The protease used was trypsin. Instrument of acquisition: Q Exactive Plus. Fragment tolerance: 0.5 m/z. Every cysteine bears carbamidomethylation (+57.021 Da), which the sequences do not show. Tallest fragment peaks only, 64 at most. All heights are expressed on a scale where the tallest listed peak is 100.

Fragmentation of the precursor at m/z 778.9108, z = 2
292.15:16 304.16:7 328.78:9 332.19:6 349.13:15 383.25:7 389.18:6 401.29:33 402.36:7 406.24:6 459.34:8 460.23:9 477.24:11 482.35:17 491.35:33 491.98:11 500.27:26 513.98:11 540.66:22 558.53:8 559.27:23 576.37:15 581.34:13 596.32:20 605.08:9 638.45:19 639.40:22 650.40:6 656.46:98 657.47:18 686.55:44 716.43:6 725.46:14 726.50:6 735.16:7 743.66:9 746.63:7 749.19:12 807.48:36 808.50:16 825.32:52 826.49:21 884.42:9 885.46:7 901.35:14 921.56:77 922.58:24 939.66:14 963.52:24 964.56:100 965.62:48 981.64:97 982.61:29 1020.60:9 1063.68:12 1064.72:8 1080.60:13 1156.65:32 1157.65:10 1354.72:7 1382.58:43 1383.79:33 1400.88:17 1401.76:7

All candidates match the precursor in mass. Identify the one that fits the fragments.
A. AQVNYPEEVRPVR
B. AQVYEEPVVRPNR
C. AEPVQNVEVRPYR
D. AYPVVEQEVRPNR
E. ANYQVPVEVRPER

Best fit: E

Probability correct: 0.99
Fragment annotation:
304.16 → y(2)
401.29 → y(3)
656.46 → y(5)
981.64 → y(8)
491.35 → y(8)^2
1080.60 → y(9)
605.08 → y(10)^2
686.55 → y(11)^2
743.66 → y(12)^2
349.13 → b(3)
477.24 → b(4)
576.37 → b(5)
1156.65 → b(10)
383.25 → y(3)-18
638.45 → y(5)-18
639.40 → y(5)-17
963.52 → y(8)-18
964.56 → y(8)-17
482.35 → y(8)-18^2
1063.68 → y(9)-17
332.19 → b(3)-17
459.34 → b(4)-18
460.23 → b(4)-17
559.27 → b(5)-17
884.42 → y(7) or b(8)-17
402.36 → y(3) M+1
657.47 → y(5) M+1
965.62 → y(8)-17 M+1
1064.72 → y(9)-17 M+1
1157.65 → b(10) M+1